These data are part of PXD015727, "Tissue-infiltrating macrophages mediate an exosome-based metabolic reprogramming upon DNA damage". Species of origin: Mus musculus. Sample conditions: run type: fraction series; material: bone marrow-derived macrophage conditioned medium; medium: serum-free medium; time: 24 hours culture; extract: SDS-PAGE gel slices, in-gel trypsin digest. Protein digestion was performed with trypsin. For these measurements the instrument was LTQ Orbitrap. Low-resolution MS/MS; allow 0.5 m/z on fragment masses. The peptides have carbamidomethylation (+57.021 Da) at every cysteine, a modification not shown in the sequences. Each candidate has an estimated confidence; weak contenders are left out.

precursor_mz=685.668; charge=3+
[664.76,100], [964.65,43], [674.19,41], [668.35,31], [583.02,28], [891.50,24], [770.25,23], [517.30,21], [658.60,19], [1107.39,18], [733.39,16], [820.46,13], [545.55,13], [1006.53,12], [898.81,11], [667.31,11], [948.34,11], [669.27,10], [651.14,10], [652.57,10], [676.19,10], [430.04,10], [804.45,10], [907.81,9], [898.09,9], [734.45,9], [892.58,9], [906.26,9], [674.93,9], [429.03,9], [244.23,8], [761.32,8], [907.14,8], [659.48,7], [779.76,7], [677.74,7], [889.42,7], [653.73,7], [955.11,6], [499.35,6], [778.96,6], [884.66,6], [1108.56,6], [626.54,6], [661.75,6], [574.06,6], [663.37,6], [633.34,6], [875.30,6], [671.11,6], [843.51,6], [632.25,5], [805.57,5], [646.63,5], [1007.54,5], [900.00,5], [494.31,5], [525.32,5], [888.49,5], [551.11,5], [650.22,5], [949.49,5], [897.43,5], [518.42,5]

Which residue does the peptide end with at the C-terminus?
K, that is, lysine.

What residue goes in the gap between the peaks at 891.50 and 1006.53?
The gap comes to 115.03. The residue that fits is aspartate (D), residue mass 115.03.

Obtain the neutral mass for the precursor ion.
Neutral mass = 3 × (m/z − 1.00728) = 2053.982 Da.

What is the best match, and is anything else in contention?
KLQEM(+15.99)SSKTDSATDTTAPK, 0.99

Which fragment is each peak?
244.23 y2+ | 517.30 y5+ | 518.42 y5+ isotope | 525.32 b9++ | 583.02 b10++ | 626.54 b11++ | 632.25 y6+ | 733.39 y7+ or b6+ | 778.96 y15++ | 804.45 y8+ | 805.57 y8+ isotope | 820.46 b7+ | 843.51 y16++ | 891.50 y9+ | 892.58 y9+ isotope | 897.43 b17-H2O++ | 906.26 b17++ | 907.81 y17++ | 1006.53 y10+ | 1007.54 y10+ isotope

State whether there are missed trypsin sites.
Number missed: 2, directly after K1 and K8.

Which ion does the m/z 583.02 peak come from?
At m/z 583.02 the ion is b10++, which denotes the first 10 residues (KLQEMSSKTD), charge 2+.

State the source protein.
Fatty acid synthase (Fasn, P19096), residues 2180 to 2198.